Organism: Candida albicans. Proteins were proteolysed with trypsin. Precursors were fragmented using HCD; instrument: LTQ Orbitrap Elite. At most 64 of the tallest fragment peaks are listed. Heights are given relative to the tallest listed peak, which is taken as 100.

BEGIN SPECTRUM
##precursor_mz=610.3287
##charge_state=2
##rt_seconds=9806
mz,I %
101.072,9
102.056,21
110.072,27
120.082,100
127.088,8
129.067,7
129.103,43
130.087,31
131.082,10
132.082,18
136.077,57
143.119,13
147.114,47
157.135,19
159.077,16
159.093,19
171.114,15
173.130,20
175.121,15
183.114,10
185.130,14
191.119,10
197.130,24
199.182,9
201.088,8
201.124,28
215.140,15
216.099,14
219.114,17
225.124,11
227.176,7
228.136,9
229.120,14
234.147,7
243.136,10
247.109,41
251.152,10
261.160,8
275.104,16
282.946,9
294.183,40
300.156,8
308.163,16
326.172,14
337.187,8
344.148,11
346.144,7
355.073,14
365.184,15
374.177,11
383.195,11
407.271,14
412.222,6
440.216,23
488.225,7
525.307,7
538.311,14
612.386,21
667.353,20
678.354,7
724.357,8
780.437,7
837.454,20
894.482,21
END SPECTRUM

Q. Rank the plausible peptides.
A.
1. [Gln->pyro-Glu]-QLTGGIEMLFK (confidence 99%)

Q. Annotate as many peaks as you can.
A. imm F = 120.082 | y1 = 147.114 | y1-H2O = 129.103 | y2 = 294.183 | y1-NH3 = 130.087 | a2 = 197.130 | b5 = 440.216 | imm E = 102.056 | y8 = 894.482 | y7 = 837.454 | y5 = 667.353 | b3-H2O = 308.163 | b4-H2O = 365.184 | int TGG = 216.099 | b3 = 326.172 | y3 = 407.271 | y4 = 538.311 | b2 = 225.124 | int IEM = 374.177 | b4 = 383.195 | imm Q = 101.072 | int GGI = 228.136 | int GIE = 300.156 | y6 = 780.437 | a5 = 412.222

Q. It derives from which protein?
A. Dihydrolipoyl dehydrogenase (LPD1, Q59RQ6), residues 117 to 127.

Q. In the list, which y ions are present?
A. y1, y2, y3, y4, y5, y6, y7 and y8.